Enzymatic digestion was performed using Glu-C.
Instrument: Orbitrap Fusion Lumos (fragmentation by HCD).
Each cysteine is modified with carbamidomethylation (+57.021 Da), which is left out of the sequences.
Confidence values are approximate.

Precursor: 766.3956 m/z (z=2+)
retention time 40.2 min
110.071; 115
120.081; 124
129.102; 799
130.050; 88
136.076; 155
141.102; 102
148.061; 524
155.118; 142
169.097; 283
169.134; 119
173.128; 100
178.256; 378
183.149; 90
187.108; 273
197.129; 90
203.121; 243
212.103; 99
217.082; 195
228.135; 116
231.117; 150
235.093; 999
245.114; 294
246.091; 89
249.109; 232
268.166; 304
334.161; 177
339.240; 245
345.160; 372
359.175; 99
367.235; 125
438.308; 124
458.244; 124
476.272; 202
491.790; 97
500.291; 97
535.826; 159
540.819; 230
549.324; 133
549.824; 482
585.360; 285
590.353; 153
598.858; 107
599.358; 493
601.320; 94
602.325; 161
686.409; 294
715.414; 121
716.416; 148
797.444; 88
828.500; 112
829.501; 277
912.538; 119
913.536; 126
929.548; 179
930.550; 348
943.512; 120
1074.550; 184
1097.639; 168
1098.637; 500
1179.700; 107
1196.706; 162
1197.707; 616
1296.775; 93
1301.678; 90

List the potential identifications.
VMNLMEQPIKVTE
Probability correct: 0.99

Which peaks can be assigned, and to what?
m/z 148.061: y1
m/z 249.109: y2
m/z 476.272: y4
m/z 686.409: y6
m/z 943.512: y8
m/z 1074.550: y9
m/z 1301.678: y11
m/z 231.117: b2
m/z 345.160: b3
m/z 458.244: b4
m/z 130.050: y1-H2O
m/z 797.444: y7-NH3
m/z 203.121: a2

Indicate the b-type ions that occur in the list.
b2, b3 and b4.

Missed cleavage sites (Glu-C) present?
The missed-cleavage count is 1, with no cut after E6.

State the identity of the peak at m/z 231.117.
Peak m/z 231.117 -> b2: the first 2 residues (VM), charge 1+.

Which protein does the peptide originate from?
Junction plakoglobin (JUP, P14923), residues 3 to 15.